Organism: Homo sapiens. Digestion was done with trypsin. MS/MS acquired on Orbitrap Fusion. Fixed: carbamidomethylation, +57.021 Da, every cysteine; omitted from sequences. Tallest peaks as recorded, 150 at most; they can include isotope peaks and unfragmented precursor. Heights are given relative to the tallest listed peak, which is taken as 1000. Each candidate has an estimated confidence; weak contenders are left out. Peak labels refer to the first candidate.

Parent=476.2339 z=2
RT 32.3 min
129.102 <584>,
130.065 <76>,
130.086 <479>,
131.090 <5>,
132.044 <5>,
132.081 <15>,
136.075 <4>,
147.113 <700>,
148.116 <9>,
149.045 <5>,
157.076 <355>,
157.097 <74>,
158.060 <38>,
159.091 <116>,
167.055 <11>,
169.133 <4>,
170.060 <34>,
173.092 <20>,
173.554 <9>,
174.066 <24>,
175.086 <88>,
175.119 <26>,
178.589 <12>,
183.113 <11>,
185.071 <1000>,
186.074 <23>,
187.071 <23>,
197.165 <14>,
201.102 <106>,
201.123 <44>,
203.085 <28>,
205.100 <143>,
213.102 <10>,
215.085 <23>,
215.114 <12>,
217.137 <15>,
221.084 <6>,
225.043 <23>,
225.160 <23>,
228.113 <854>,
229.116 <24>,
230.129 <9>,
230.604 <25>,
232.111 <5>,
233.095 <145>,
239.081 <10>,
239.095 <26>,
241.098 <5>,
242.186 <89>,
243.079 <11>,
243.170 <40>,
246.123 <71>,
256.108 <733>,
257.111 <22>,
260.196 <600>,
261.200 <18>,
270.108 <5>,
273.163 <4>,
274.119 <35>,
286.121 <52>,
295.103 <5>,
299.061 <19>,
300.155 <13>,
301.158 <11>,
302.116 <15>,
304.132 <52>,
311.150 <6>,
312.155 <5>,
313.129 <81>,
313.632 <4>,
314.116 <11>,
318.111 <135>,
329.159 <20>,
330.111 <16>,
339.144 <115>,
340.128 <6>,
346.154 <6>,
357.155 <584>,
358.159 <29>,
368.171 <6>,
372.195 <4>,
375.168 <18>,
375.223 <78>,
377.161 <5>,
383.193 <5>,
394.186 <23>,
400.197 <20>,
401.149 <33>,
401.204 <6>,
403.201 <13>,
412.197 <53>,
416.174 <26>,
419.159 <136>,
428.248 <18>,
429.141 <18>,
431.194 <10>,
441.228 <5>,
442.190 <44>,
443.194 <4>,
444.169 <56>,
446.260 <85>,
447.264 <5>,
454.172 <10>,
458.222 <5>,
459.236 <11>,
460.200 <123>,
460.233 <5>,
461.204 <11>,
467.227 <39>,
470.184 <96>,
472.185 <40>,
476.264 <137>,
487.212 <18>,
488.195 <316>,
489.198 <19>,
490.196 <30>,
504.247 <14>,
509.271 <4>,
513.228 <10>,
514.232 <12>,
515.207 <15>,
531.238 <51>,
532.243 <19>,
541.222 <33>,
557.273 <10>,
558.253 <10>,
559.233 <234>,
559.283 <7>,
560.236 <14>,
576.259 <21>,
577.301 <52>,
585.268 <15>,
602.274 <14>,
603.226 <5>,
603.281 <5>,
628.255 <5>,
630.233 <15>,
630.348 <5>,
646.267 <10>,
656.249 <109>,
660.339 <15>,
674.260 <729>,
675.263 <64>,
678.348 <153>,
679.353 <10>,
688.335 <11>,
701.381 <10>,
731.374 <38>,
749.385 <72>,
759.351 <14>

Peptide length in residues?
It has 8 residues.

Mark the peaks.
* 256.108 = b2-18
* 674.260 = b6-18
* 147.113 = y1
* 260.196 = y2
* 357.155 = b3-18
* 129.102 = y1-18
* 130.086 = y1-17
* 488.195 = b4-18
* 559.233 = b5-18
* 678.348 = y6
* 233.095 = TM internal
* 205.100 = TM-28 internal
* 419.159 = TMAD internal
* 318.111 = MAD internal
* 159.091 = imm(W)
* 242.186 = y2-18
* 175.086 = a1
* 446.260 = y4
* 375.223 = y3
* 749.385 = y7
* 246.123 = a2
* 675.263 = b6-18 iso1
* 286.121 = ATM-18 internal
* 304.132 = ATM internal
* 577.301 = y5
* 201.123 = DL-28 internal
* 243.170 = y2-17
* 467.227 = precursor-18^2
* 731.374 = y7-18
* 274.119 = b2
* 358.159 = b3-18 iso1
* 203.085 = MA internal
* 229.116 = DL internal
* 187.071 = AD internal
* 215.085 = TM-18 internal
* 257.111 = b2-18 iso1
* 173.092 = AT internal
* 489.198 = b4-18 iso1
* 261.200 = y2 iso1
* 375.168 = b3
* 428.248 = y4-18
* 660.339 = y6-18
* 560.236 = b5-18 iso1
* 300.155 = ADL internal
* 679.353 = y6 iso1
* 431.194 = MADL internal
* 148.116 = y1 iso1
* 131.090 = y1-17 iso1
* 447.264 = y4 iso1

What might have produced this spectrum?
W[Oxidation]ATMADLK [strong]

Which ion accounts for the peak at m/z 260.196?
Identity of m/z 260.196: y2 - the last 2 residues (LK), charge 1+.

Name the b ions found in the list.
b2 and b3.